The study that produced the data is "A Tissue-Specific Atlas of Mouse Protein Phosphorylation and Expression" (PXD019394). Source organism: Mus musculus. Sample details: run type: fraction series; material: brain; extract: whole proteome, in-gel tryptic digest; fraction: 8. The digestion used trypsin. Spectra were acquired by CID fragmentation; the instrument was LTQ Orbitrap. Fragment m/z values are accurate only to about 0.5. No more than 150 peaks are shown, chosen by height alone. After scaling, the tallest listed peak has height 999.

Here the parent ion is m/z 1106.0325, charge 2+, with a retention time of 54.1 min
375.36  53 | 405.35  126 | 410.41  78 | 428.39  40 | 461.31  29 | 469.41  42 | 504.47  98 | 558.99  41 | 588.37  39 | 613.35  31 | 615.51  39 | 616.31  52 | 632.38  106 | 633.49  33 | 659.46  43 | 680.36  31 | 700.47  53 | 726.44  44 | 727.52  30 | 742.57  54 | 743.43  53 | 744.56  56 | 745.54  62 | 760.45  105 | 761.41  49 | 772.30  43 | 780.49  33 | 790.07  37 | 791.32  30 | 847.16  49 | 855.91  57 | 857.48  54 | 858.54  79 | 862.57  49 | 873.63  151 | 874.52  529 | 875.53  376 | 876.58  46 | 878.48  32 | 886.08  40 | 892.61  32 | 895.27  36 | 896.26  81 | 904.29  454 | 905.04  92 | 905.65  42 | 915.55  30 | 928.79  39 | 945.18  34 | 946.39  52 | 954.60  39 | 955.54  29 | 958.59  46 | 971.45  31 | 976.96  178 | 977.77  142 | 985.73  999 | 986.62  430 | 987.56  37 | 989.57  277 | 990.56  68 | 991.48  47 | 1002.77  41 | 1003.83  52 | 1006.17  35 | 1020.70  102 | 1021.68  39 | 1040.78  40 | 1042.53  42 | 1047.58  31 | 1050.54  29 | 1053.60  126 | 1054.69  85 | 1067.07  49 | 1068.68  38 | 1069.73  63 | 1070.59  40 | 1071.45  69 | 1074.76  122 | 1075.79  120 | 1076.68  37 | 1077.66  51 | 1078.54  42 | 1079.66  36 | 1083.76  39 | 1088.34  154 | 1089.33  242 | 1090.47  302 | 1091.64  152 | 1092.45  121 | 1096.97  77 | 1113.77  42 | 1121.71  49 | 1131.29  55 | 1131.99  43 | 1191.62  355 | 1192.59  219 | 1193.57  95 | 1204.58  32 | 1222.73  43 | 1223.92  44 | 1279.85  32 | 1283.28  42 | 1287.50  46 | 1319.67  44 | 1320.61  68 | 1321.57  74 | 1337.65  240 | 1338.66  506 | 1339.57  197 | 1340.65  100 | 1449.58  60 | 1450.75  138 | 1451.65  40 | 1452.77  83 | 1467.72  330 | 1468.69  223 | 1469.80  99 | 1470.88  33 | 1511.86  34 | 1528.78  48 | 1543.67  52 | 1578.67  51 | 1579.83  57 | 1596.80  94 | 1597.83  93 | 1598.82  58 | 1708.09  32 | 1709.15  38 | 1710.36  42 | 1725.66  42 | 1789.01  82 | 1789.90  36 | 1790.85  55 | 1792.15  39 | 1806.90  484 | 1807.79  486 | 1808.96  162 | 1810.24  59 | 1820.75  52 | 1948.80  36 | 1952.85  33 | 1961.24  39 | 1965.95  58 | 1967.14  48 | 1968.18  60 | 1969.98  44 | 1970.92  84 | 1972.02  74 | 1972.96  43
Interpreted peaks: 375.36 y3+; 504.47 y4+; 632.38 y5+; 760.45 y6+; 874.52 y7+; 989.57 y8+; 1090.47 y9+; 1191.62 y10+; 1338.66 y11+; 1467.72 y12+; 1596.80 y13+; 1806.90 y15+; 904.29 y15++; 1969.98 y16+; 985.73 y16++; 405.35 b3+; 615.51 b5+; 744.56 b6+; 873.63 b7+; 1020.70 b8+; 1121.71 b9+; 1222.73 b10+; 1337.65 b11+; 1579.83 b13+; 1965.95 b16+; 857.48 y7-NH3+; 971.45 y8-H2O+; 1450.75 y12-NH3+; 1578.67 y13-H2O+; 1319.67 b11-H2O+; 633.49 y5+ M+1; 761.41 y6+ M+1; 875.53 y7+ M+1; 990.56 y8+ M+1; 1021.68 b8+ M+1; 1091.64 y9+ M+1; 1192.59 y10+ M+1; 1339.57 y11+ M+1; 1468.69 y12+ M+1; 1597.83 y13+ M+1; 1807.79 y15+ M+1; 1967.14 b16+ M+1
Top candidate: LKYPLEEFTTDNQQEEAR (very high, 99%)
PTMs: none; Molecular formula: C96H147N25O35; Monoisotopic mass: 2210.0491 Da; Precursor error: +0.6 ppm; Intensity explained: 55%; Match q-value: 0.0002; From protein: 4-aminobutyrate aminotransferase, mitochondrial (Abat, P61922); Position in protein: 251-268; Precursor neutral mass: 2210.050 Da; Order not shown by the fragments: L1-K2, P4-L5, A17-R18